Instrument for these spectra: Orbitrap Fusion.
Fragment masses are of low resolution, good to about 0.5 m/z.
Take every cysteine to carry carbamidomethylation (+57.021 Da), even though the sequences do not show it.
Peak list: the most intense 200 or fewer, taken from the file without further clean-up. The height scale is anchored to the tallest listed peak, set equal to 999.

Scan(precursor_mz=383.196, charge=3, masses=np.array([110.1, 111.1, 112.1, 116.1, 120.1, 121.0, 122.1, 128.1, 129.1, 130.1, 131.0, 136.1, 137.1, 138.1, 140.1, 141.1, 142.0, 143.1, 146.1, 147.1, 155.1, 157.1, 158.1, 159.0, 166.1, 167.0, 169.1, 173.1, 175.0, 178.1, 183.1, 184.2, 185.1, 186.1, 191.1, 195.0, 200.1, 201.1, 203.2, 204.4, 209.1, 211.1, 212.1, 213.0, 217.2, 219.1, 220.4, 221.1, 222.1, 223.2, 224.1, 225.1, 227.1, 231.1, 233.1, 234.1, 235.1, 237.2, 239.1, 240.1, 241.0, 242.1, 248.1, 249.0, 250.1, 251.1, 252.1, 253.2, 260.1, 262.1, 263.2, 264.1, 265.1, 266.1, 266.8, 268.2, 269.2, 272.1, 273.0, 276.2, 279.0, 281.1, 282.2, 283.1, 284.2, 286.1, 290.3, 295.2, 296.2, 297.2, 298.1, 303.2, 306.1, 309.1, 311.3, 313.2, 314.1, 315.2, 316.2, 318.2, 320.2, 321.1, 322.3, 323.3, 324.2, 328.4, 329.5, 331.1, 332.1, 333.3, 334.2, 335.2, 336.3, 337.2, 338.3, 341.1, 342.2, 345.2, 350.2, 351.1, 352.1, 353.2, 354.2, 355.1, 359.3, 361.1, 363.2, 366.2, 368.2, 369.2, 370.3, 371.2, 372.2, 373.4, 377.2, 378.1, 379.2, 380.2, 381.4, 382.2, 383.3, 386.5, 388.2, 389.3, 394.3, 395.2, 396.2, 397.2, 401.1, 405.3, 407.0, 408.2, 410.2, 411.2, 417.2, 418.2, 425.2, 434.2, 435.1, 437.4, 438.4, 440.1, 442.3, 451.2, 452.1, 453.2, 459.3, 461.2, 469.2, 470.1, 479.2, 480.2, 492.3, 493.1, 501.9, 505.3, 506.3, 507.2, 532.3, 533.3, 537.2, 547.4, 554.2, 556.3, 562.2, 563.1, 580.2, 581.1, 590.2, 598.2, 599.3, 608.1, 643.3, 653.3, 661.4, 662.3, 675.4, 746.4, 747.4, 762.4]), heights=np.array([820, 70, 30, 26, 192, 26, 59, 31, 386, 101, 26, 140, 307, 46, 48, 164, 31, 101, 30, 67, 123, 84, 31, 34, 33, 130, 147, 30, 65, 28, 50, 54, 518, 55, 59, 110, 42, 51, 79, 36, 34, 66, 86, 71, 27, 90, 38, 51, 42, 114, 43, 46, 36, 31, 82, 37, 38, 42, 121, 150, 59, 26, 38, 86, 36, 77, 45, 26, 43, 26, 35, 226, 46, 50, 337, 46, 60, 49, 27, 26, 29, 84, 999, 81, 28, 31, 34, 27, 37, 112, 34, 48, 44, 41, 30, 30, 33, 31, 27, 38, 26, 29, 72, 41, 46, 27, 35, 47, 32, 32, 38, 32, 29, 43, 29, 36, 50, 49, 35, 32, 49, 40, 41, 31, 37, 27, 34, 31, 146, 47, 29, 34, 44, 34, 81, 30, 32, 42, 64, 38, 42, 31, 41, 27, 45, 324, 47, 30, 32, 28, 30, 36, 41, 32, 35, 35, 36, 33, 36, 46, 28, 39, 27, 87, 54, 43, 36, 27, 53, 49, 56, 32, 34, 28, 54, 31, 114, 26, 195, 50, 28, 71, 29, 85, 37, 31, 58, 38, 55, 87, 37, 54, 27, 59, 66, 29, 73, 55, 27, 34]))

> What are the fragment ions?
{"282.2": "y2", "110.1": "imm H", "185.1": "y1", "129.1": "b2++", "266.8": "y4++", "395.2": "y3", "264.1": "y2-H2O", "532.3": "y4", "240.1": "b2-NH3", "368.2": "b3-H2O or b6-H2O++", "239.1": "b2-H2O", "598.2": "b5-H2O", "533.3": "y4 isotope", "396.2": "y3 isotope", "599.3": "b5-H2O isotope"}

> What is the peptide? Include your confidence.
1. QQETEHIPR[Label:13C(6)15N(4)] 99%